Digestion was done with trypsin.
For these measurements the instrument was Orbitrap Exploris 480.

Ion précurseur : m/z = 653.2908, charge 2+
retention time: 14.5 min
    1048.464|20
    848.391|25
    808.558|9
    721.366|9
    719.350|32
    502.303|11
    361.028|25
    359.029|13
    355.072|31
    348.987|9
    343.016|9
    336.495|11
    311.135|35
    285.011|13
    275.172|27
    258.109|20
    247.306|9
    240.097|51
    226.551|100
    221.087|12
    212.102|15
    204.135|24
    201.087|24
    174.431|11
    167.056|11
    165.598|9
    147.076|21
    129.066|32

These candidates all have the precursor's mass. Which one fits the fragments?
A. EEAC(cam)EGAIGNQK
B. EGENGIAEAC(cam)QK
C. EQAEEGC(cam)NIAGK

EQAEEGC(cam)NIAGK, option C. Counting the matched b and y ions gives 1 for A, 1 for B and 7 for C.

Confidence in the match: high
Explained peaks:
m/z 240.097: b2-H2O
m/z 311.135: b3-H2O
m/z 719.350: y7
m/z 275.172: y3
m/z 848.391: y8
m/z 204.135: y2
m/z 258.109: b2
m/z 1048.464: y10
m/z 502.303: y5